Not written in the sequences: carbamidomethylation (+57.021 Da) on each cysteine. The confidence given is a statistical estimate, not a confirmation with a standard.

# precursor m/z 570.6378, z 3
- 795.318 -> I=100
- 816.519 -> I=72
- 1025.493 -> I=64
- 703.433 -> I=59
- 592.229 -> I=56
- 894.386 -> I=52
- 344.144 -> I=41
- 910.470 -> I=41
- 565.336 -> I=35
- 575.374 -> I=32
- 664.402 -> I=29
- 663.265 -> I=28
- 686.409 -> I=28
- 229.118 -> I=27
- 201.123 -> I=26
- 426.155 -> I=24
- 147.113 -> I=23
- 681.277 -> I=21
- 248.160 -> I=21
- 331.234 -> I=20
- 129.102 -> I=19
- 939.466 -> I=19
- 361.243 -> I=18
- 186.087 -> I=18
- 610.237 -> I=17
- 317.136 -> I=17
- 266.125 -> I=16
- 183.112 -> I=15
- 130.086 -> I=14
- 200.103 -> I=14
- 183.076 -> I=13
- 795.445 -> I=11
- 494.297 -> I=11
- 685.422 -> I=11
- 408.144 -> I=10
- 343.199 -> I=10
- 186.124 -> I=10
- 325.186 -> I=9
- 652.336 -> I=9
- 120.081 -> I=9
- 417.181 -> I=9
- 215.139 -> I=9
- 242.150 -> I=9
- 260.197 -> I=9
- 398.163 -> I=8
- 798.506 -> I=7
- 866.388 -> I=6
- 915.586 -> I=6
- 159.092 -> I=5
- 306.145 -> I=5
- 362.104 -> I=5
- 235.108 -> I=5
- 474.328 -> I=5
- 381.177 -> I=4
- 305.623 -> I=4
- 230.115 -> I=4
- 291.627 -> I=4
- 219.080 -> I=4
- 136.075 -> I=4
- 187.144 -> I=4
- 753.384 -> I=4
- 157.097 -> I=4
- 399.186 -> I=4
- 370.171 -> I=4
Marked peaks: y1-H2O (129.102), y1-NH3 (130.086), y1 (147.113), int AN (186.087), int TL-CO (187.144), int TL (215.139), int QT (230.115), int LQ (242.150), y2 (248.160), b2 (266.125), b5²⁺ (305.623), int LQT-H2O (325.186), int LQT (343.199), y3 (361.243), int PSAN (370.171), b7²⁺ (398.163), b3-H2O (408.144), b3 (426.155), y4 (474.328), y5 (575.374), b5-H2O (592.229), b5 (610.237), b6-H2O (663.265), b6 (681.277), y6-H2O (685.422), y6-NH3 (686.409), y6 (703.433), b7 (795.318), y7-H2O (798.506), y7 (816.519), a8 (866.388), b8 (894.386), y8 (915.586)
Best hit: HQCPSANVLQTLLTK
Est. probability: 99%
Mods: only the fixed ones | Error: -0.9 ppm | Intensity explained: 60% | Backbone bonds with an ion: 12 of 14 | From protein: Adenylyl cyclase-associated protein (NEMVEDRAFT_v1g161560, A7RQH5) | Position in protein: 90-104 | Measured neutral mass: 1708.892 Da

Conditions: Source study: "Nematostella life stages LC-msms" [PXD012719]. The sample was prepared from Nematostella vectensis. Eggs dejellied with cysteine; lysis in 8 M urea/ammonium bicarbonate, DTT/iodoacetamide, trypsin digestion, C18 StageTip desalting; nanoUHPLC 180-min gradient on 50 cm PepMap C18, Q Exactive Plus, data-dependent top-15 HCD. Proteins were cut into peptides with trypsin. The peak lists were processed by MaxQuant, which moves fragments of known charge to their 1+ m/z.